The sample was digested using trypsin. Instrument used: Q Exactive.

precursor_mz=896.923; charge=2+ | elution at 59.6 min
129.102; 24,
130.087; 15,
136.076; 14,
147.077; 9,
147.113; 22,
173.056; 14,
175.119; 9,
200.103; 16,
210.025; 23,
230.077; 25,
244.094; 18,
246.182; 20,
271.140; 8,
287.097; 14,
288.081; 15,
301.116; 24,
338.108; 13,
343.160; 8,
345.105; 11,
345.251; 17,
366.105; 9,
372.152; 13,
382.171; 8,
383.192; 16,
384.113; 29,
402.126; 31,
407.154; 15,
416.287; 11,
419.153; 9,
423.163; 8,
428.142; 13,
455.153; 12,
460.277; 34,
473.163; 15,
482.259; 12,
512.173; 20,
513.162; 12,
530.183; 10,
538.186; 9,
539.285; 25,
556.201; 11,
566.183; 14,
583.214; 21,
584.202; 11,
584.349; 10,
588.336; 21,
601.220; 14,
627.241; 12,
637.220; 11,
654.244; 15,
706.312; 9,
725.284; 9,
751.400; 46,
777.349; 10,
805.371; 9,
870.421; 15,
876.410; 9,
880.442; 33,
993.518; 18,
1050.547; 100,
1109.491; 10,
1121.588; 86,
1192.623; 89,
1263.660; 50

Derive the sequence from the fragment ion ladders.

The 2+ precursor ion, m/z 896.923, has neutral mass 1791.831 Da.

y series (read from the C-terminus; start 19.018, water plus a proton):
y1 147.113: +128.095 = K
y2 246.182: +99.069 = V
y3 345.251: +99.069 = V
y4 460.277: +115.026 = D
y5 588.336: +128.059 = Q
y6 751.400: +163.064 = Y
y7 880.442: +129.042 = E
y8 993.518: +113.076 = L/I
y9 1050.547: +57.029 = G
y10 1121.588: +71.041 = A
y11 1192.623: +71.035 = A
y12 1263.660: +71.037 = A
Between the last y ion and the whole peptide (MH+): 529.18 = an unassigned stretch

b ions, from the N-terminus, starting at a proton (1.007):
b? 230.077: +229.070 = a gap that may be D + N (this step gives no order)
b? 287.097: +57.020 = G
b? 402.126: +115.029 = D
b? 530.183: +128.057 = Q
b? 601.220: +71.037 = A

Reading, N- to C-terminus: (229.070 Da)GDQAAAGLEYQDVVK (unresolved stretches are given as masses). L stands for leucine or isoleucine, which have the same mass.

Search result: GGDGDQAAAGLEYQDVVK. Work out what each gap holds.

229.070 = GGD (calculated 229.070)
Whole peptide: calculated 1791.828 Da, measured 1791.831.

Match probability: 99%
Peak labels: y1-H2O at 129.10; y1-NH3 at 130.09; immonium Y at 136.08; y1 at 147.11; internal GD at 173.06; internal QA at 200.10; b3 at 230.08; internal DQ at 244.09; y2 at 246.18; internal QAA at 271.14; b4 at 287.10; internal DGD at 288.08; internal GDQ at 301.12; internal QDV at 343.16; internal GDGD at 345.11; y3 at 345.25; internal GDQA at 372.15; b5-H2O at 384.11; b5 at 402.13; internal YQD at 407.15; y4 at 460.28; b6-H2O at 512.17; b6-NH3 at 513.16; b6 at 530.18; b7-H2O at 583.21; y5 at 588.34; b7 at 601.22; b8-H2O at 654.24; b9-H2O at 725.28; y6 at 751.40; y7 at 880.44; y8 at 993.52; y9 at 1050.55; y10 at 1121.59; y11 at 1192.62; y12 at 1263.66